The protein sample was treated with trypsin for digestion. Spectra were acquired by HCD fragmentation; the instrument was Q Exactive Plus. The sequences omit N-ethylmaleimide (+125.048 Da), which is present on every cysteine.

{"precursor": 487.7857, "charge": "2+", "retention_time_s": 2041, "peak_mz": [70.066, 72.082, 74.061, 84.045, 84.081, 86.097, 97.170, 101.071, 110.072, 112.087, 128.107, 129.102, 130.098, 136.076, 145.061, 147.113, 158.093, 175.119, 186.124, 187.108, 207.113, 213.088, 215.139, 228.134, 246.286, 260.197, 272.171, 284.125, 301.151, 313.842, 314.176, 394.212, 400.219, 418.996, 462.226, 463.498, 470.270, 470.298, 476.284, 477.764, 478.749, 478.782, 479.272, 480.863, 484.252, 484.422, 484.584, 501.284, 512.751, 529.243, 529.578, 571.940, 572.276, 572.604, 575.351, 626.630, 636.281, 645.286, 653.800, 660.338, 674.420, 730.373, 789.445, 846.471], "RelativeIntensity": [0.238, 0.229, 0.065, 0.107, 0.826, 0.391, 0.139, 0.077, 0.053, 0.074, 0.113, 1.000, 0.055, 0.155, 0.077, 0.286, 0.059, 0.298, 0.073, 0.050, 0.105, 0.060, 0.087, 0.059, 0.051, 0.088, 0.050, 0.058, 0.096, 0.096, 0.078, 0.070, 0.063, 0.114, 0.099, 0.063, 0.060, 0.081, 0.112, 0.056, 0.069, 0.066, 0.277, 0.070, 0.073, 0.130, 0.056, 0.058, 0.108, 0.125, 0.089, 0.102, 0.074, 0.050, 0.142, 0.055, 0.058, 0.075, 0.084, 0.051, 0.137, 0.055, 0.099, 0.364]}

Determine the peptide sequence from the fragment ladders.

The 2+ precursor ion, m/z 487.7857, has neutral mass 973.557 Da.

Reading the y ions from the C-terminus, with water plus a proton (19.018) as the start:
y1 175.119: +156.101 = R
y? 476.284: +301.165 = a gap, not read here
y? 575.351: +99.067 = V
y? 674.420: +99.069 = V
y? 789.445: +115.025 = D
y? 846.471: +57.026 = G
From the final y ion to the whole peptide (MH+): 128.09 = K

b ladder from the N-terminus, baseline proton = 1.007:
b2 186.124: +185.117 = maybe G + K; order not shown
b3 301.151: +115.027 = D
b4 400.219: +99.068 = V

Combined: KGDVV<gap 301.165>R. These steps give only the mass of each gap.

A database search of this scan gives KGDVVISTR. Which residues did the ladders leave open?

The gap of 301.165 is IST, calculated 301.164.
Its calculated mass is 973.556 Da, and the precursor gives 973.557.

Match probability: 0.99
Fragment matches:
- imm V, 72.082
- imm T, 74.061
- imm K-NH3, 84.081
- imm L/I, 86.097
- imm R-NH3, 112.087
- y1-NH3+, 158.093
- y1+, 175.119
- b2+, 186.124
- b3-NH3+, 284.125
- b3+, 301.151
- b4+, 400.219
- y4+, 476.284
- prec-H2O++, 478.782
- prec-NH3++, 479.272
- y5+, 575.351
- y6+, 674.420
- y7+, 789.445
- y8+, 846.471